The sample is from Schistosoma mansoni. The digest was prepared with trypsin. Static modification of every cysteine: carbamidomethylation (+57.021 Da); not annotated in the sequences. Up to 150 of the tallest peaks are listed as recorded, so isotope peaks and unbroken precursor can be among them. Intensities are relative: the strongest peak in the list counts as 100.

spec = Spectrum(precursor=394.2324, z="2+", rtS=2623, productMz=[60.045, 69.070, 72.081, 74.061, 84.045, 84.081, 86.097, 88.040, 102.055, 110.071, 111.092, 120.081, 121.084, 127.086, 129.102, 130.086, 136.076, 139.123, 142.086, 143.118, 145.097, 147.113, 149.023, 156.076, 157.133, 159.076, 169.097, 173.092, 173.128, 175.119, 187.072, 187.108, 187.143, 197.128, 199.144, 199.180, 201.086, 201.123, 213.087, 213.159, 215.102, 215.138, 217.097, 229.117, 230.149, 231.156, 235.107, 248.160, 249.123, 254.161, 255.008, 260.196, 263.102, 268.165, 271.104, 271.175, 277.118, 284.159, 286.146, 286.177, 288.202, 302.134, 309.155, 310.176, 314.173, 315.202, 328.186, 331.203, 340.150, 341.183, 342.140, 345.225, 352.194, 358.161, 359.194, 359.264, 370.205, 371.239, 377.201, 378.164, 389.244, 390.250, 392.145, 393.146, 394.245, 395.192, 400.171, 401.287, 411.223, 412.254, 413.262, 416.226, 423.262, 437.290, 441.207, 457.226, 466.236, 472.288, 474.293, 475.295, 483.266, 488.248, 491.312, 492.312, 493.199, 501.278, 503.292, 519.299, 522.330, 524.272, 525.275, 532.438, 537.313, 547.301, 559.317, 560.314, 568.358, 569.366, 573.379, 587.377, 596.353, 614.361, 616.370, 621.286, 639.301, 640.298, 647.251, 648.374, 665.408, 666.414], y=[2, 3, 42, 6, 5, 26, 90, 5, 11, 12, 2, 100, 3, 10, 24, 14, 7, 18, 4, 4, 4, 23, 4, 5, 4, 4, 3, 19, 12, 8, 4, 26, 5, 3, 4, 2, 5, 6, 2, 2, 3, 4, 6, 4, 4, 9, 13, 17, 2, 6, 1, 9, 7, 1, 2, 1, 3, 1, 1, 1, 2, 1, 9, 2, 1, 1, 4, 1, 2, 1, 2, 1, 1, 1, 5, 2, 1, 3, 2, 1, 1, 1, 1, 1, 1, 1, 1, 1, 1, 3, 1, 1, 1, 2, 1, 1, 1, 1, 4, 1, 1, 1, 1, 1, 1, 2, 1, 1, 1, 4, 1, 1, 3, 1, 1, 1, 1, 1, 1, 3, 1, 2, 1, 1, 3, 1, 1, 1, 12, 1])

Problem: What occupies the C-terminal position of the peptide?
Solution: Lysine [K].

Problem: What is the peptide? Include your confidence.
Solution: AEIDVLK (98%)

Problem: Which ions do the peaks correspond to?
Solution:
ion	m/z
y1+ +K	147.113
y2+ +L	260.196
y3+ +V	359.264
y4+ +D	474.293
y5+ +I	587.377
b2+ +AE	201.086
b3+ +I	314.173
y1-H2O+	129.102
y1-NH3+	130.086
a2+	173.092
a3+	286.177
int. IDV	328.186
int. EID-H2O	340.150
int. EID	358.161
int. EIDV	457.226
imm V	72.081
imm E-H2O	84.045
imm K-NH3	84.081
imm L/I	86.097
imm D	88.040
imm E	102.055
y4+ isotope	475.295